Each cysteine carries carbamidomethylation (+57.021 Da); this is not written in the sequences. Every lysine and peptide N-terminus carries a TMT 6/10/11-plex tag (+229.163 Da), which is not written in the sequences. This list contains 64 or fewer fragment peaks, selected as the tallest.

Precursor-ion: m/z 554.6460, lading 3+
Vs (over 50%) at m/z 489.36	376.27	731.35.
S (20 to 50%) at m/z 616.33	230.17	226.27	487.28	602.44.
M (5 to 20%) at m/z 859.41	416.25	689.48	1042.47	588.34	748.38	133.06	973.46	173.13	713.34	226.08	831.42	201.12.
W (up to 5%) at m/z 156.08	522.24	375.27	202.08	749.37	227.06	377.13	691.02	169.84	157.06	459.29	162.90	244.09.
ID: WAEDQNSLLK (very strong)
Elemental formula: C69[13C]8H122N16[15N]2O22
Monoisotopic mass: 1660.9190 Da
Share of listed intensity explained: 81%
Observed mass: 1660.916 Da
Order not shown by the fragments: none
Ions assigned: y1 +K (376.27), y2 +L (489.36), y3 +L (602.44), y4 +S (689.48), b1 +W (416.25), b2 +A (487.28), b3 +E (616.33), b4 +D (731.35), b5 +Q (859.41), b6 +N (973.46), b4-H2O (713.34), b7-H2O (1042.47), a2 (459.29), a5 (831.42), int SL-CO (173.13), int SL (201.12), int NS (202.08), whole tag (230.17)

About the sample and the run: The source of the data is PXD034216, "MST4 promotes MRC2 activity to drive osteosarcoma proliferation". The sample was prepared from Homo sapiens. The sample: strain: SaOS-2; material: osteosarcoma cells; tmt mix: MST4 overexpression and empty vector control, three replicates each. Digestion: trypsin. Spectra from Orbitrap Fusion, fragmentation method HCD.